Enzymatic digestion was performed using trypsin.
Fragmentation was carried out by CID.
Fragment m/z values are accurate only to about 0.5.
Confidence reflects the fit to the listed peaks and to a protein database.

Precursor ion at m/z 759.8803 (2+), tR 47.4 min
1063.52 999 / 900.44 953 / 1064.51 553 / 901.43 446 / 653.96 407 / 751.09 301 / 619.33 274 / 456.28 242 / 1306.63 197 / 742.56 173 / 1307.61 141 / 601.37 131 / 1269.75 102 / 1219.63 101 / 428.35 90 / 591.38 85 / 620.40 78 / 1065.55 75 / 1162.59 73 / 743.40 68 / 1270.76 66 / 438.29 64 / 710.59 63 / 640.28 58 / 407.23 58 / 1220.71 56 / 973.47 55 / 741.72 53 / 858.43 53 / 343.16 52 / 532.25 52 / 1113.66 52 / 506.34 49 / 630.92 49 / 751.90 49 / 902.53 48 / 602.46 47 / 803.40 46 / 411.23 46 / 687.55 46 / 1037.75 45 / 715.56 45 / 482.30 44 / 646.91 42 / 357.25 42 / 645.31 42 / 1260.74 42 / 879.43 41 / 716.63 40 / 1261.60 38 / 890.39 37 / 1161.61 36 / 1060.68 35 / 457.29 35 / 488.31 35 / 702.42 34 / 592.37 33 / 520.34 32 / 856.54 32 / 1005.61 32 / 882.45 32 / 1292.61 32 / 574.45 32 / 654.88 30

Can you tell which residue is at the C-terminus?
K = lysine.

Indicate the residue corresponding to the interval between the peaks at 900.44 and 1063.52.
The distance between the peaks is 163.08, which fits the residue mass of tyrosine (Y), 163.06.

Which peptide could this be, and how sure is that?
1. VLSGVYPYGTYDGK [0.99]

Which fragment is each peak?
1063.52 [y9]; 900.44 [y8]; 1064.51 [y9 M+1]; 901.43 [y8 M+1]; 653.96 [y12^2]; 751.09 [precursor-H2O^2]; 619.33 [b6]; 456.28 [b5]; 1306.63 [y12]; 1307.61 [y12 M+1]; 601.37 [b6-H2O]; 1219.63 [y11]; 428.35 [a5]; 591.38 [a6]; 620.40 [b6 M+1]; 1162.59 [y10]; 438.29 [b5-H2O]; 640.28 [y6]; 1220.71 [y11 M+1]; 532.25 [y9^2]; 602.46 [b6-H2O M+1]; 803.40 [y7]; 482.30 [y4]; 357.25 [b4]; 879.43 [b8]; 457.29 [b5 M+1]; 882.45 [y8-H2O]

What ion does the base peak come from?
For m/z 1063.52, the assignment is y9: the last 9 residues (YPYGTYDGK), charge 1+.

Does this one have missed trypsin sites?
There are none.